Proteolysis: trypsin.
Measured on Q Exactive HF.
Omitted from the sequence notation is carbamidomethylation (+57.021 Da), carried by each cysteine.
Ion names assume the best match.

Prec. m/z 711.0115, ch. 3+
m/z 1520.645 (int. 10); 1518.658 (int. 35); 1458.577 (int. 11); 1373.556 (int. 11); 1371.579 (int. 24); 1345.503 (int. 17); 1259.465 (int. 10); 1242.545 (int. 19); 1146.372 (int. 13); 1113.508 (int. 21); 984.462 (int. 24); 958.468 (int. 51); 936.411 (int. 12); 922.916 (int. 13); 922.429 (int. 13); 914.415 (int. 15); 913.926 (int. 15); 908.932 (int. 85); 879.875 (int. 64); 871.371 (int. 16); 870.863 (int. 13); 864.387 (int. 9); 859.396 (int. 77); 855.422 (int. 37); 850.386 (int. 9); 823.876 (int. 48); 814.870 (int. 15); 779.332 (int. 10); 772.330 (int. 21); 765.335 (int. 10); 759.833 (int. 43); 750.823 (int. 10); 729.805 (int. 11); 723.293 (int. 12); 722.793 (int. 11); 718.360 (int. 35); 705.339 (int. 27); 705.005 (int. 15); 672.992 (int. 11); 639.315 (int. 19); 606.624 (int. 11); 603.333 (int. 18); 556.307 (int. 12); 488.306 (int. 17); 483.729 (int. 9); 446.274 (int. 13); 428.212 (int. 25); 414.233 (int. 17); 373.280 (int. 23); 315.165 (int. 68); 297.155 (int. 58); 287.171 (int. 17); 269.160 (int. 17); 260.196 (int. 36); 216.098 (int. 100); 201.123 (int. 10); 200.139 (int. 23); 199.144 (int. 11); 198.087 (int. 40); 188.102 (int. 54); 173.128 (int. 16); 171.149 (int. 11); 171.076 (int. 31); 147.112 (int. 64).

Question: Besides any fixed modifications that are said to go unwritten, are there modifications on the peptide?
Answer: No, none.

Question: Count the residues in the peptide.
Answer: Residues: 18.

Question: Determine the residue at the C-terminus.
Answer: K, that is, lysine.

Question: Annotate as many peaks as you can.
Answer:
147.112: y1
260.196: y2
373.280: y3
488.306: y4
603.333: y5
718.360: y6
855.422: y7
428.212: y7++
984.462: y8
1113.508: y9
1242.545: y10
1371.579: y11
1518.658: y12
759.833: y12++
823.876: y13++
859.396: y14++
908.932: y15++
958.468: y16++
639.315: y16+++
672.992: y17+++
216.098: b2
315.165: b3
414.233: b4
879.875: b15++
936.411: b16++
483.729: y8-H2O++
750.823: y12-H2O++
814.870: y13-H2O++
850.386: y14-H2O++
198.087: b2-H2O
297.155: b3-H2O
870.863: b15-H2O++
188.102: a2
287.171: a3
705.005: prec-H2O+++
705.339: prec-NH3+++
171.149: int. VV-CO
173.128: int. TV-CO
199.144: int. VV
200.139: int. AK
201.123: int. TV
446.274: int. VAKF
871.371: b15-H2O++ isotope

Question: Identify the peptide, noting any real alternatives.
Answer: NTVVAKFEEEEHDDDIIK, probability 0.99